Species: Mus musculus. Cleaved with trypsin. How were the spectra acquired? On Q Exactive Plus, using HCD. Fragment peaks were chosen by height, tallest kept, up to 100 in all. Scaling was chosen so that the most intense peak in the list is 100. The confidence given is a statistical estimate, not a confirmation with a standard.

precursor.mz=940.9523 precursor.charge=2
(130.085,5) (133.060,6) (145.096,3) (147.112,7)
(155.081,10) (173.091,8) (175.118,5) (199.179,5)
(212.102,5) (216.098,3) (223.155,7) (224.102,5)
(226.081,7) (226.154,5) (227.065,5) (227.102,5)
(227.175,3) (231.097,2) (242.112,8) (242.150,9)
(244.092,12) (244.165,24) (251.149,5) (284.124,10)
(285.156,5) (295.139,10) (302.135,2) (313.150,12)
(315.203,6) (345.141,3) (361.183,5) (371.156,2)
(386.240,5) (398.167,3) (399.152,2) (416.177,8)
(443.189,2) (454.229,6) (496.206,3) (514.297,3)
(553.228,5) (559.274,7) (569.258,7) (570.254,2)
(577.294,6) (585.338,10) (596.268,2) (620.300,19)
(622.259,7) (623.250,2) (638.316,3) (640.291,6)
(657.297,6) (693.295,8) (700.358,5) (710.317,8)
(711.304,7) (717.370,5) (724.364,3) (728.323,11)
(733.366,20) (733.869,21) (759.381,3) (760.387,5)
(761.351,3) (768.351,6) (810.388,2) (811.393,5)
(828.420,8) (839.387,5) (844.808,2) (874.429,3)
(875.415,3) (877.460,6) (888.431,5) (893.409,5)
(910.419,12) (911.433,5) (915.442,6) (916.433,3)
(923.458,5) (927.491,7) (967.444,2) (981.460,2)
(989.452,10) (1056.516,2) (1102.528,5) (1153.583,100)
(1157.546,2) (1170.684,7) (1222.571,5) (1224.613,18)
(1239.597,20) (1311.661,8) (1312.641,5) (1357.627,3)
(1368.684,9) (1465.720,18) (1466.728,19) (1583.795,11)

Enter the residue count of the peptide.
19 residues.

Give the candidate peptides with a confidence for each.
ATENPGSAPEVQDAQAAPK
Chance of being right: 99%

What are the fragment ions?
147.112: y1+ +K
244.165: y2+ +P
315.203: y3+ +A
386.240: y4+ +A
514.297: y5+ +Q
585.338: y6+ +A
700.358: y7+ +D
828.420: y8+ +Q
927.491: y9+ +V
1056.516: y10+ +E
1153.583: y11+ +P
577.294: y11++
1224.613: y12+ +A
1311.661: y13+ +S
1368.684: y14+ +G
1465.720: y15+ +P
733.366: y15++
173.091: b2+ +AT
302.135: b3+ +E
416.177: b4+ +N
570.254: b6+ +PG
728.323: b8+ +SA
130.085: y1-NH3+
226.154: y2-H2O+
811.393: y8-NH3+
724.364: y15-H2O++
155.081: b2-H2O+
284.124: b3-H2O+
398.167: b4-H2O+
399.152: b4-NH3+
496.206: b5-NH3+
553.228: b6-NH3+
710.317: b8-H2O+
711.304: b8-NH3+
145.096: a2+
212.102: internal-NP
216.098: internal-GSA
224.102: internal-PGS-H2O
226.081: internal-EN-H2O
227.102: internal-PE
231.097: internal-TE
242.112: internal-PGS
244.092: internal-EN
313.150: internal-PGSA
345.141: internal-TEN
443.189: internal-QDAQ
454.229: internal-PEVQ
569.258: internal-PEVQD
640.291: internal-PEVQDA
733.869: y15++ isotope
1466.728: y15+ isotope

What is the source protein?
Ubiquitin carboxyl-terminal hydrolase 30 (Usp30, Q3UN04), residues 370 to 388.

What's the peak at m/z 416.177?
mz=416.177; ion=b4+; description=the first 4 residues (ATEN), charge 1+

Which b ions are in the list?
b2, b3, b4, b6 and b8.

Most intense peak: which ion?
Ion: y11+. m/z: 1153.583. Corresponds to the last 11 residues (PEVQDAQAAPK), charge 1+.